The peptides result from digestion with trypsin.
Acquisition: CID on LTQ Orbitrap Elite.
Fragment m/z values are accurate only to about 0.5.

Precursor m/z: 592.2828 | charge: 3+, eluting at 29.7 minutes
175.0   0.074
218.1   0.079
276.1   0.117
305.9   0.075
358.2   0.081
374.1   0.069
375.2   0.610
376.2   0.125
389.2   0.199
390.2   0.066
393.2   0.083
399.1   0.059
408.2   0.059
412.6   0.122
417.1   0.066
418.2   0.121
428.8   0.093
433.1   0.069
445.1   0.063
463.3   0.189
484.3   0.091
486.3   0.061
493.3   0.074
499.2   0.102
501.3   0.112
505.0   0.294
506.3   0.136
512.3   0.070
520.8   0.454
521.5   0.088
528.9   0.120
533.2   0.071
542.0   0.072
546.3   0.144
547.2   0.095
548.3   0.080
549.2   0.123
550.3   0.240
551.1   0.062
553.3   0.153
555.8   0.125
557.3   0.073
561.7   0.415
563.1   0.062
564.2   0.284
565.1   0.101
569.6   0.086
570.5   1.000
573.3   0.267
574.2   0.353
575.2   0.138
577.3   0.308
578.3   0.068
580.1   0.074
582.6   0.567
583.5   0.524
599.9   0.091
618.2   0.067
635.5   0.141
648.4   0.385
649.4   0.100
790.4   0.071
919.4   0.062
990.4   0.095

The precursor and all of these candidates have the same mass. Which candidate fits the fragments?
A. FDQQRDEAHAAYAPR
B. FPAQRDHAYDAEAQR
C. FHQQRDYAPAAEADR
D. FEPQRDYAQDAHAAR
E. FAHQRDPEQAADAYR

(A)
Matching the b and y ions to the spectrum gives 14 for A, 5 for B, 3 for C, 3 for D and 2 for E.

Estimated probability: 0.99
Annotated peaks:
175.0: y1+
374.1: b3-NH3+
393.2: y7++
428.8: y8++
493.3: y9++
501.3: b4-H2O+
505.0: y13+++
564.2: b9++
577.3: y5+
578.3: y5+ M+1
599.9: b10++
635.5: b11++
648.4: y6+
649.4: y6+ M+1
790.4: b6+
919.4: b7+
990.4: b8+